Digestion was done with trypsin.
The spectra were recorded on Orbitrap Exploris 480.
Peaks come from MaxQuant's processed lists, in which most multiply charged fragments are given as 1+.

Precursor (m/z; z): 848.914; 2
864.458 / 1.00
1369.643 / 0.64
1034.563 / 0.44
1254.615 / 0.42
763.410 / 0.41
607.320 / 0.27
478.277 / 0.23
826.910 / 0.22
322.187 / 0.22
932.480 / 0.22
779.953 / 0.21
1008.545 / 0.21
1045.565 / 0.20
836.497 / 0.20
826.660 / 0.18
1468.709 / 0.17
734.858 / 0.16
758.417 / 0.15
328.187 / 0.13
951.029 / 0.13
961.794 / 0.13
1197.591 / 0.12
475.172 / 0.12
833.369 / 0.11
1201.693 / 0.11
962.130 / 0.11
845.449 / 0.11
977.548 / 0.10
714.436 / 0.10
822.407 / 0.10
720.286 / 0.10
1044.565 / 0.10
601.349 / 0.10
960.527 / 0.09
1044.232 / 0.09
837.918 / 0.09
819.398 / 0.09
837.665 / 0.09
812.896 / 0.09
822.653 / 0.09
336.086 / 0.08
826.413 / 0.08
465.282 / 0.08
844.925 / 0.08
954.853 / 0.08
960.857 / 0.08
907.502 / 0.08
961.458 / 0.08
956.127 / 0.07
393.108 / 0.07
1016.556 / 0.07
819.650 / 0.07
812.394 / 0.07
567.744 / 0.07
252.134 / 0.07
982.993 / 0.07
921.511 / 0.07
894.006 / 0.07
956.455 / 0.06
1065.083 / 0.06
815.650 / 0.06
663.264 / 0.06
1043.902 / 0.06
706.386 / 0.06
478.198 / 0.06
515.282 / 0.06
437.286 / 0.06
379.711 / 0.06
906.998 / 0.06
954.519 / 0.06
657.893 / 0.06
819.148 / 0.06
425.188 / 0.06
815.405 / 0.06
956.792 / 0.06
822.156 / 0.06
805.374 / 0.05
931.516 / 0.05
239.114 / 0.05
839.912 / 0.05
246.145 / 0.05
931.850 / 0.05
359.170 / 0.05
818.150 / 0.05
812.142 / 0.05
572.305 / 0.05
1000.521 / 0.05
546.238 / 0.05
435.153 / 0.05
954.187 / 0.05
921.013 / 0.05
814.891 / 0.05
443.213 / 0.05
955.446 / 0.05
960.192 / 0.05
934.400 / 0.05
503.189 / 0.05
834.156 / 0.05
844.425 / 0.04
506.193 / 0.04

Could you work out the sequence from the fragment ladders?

The 2+ precursor ion, m/z 848.914, has neutral mass 1695.813 Da.

y series | from C-terminus | start H2O + H+ (19.018):
y2 322.187: +303.169 = a gap that fits F + R (order open)
y 478.277: +156.090 = a gap that fits R, or G + V (order open)
y 607.320: +129.043 = E
y 706.386: +99.066 = V
y 763.410: +57.024 = G
y 864.458: +101.048 = T
y 977.548: +113.090 = L/I
y 1034.563: +57.015 = G
y 1197.591: +163.028 = M(+31.99)
y 1254.615: +57.024 = G
y 1369.643: +115.028 = D
y 1468.709: +99.066 = V
Delta mass, final y ion to intact peptide (MH+): 228.11 = a gap that fits D + L/I, or E + V, or M + P (order open)

We read the b series from the N-terminus, starting from a proton (1.007):
b 328.187: +327.180 = residues not identified by this step
b 443.213: +115.026 = D
b 663.264: +220.051 = residues not identified by this step
b 720.286: +57.022 = G
b 833.369: +113.083 = L/I

Sequence with mass gaps: {228.11}VDGM(diox)GLTGVE{156.090}{303.169}. I and L are not distinguished.

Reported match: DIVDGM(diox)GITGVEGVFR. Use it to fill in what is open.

228.11 Da is DI, whose residues add up to 228.111.
156.090 Da is GV, whose residues add up to 156.090.
303.169 Da is FR, whose residues add up to 303.170.
The peptide's calculated mass is 1695.814 Da.

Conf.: 90%
Annotated peaks: 322.187 y(2), 328.187 b(3), 336.086 internal DGM(diox), 393.108 internal DGM(diox)G, 435.153 internal VDGM(diox), 443.213 b(4), 478.277 y(4), 607.320 y(5), 663.264 b(6), 706.386 y(6), 720.286 b(7), 734.858 y(14)^2, 763.410 y(7), 805.374 a(8), 833.369 b(8), 839.912 precursor-H2O^2, 864.458 y(8), 977.548 y(9), 1016.556 y(10)-H2O, 1034.563 y(10), 1197.591 y(11), 1254.615 y(12), 1369.643 y(13), 1468.709 y(14)